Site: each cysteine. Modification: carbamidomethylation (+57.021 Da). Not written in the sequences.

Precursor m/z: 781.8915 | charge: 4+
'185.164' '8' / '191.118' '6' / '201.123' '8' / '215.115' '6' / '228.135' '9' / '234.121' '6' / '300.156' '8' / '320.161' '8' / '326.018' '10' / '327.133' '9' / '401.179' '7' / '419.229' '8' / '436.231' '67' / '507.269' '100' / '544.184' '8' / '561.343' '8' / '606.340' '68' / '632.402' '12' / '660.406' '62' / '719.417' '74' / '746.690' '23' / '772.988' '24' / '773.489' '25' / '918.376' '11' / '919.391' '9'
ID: KITAFVPNDGCLNFIEENDEVLVAGFGR (prob. 60%); anything else (prob. 40%)
Labelled peaks: y5 (507.269), y7 (719.417), y6 (606.340), y4 (436.231), b6 (660.406), internal LN (228.135), internal PND (327.133), internal TAF (320.161), b5 (561.343), internal TAFV (419.229), internal PNDGC (544.184), y2-NH3 (215.115)

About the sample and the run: Biological source: Homo sapiens. Recorded for this sample: material: cells (anti-HA immunoprecipitate); genotype: HA-iRhom2 wild type; treatment: KRAS G12V expression; medium: DMEM high glucose with 10% FBS; extract: anti-HA pull-down, on-bead tryptic digest. Digested with trypsin. MS instrument: Q Exactive | fragmentation: HCD.